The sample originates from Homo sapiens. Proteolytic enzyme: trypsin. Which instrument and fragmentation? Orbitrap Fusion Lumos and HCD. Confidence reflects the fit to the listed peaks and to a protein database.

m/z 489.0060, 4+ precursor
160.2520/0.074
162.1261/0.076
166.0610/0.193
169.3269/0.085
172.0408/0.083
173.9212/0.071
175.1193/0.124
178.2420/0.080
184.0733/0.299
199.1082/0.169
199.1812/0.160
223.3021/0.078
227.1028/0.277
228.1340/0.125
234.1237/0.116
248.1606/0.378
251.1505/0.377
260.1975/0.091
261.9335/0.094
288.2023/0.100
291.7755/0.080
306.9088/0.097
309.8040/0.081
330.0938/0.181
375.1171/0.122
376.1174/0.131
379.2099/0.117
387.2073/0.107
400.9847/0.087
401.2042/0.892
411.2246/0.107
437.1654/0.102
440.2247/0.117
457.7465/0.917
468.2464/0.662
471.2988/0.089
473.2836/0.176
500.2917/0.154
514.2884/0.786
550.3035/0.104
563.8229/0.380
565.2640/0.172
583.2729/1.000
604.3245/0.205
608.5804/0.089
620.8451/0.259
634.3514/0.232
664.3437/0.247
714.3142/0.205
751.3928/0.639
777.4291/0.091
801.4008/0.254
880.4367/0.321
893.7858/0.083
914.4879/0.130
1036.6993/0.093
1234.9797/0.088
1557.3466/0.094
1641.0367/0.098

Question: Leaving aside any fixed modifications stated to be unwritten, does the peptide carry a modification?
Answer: No, nothing to report.

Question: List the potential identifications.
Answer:
1) IHQDGIHILVNMNGYTK: 99%

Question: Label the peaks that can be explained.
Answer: 248.1606 is y2; 411.2246 is y3; 468.2464 is y4; 251.1505 is b2; 379.2099 is b3; 664.3437 is b6; 801.4008 is b7; 401.2042 is b7^2+; 914.4879 is b8; 457.7465 is b8^2+; 514.2884 is b9^2+; 563.8229 is b10^2+; 620.8451 is b11^2+; 565.2640 is y5-NH3

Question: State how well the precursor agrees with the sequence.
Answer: The error is +0.6 ppm, given a calculated m/z of 489.0057.

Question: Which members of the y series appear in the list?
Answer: y2, y3 and y4.

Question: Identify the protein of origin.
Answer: UDP-N-acetylglucosamine--peptide N-acetylglucosaminyltransferase 110 kDa subunit (OGT, O15294), residues 628 to 644.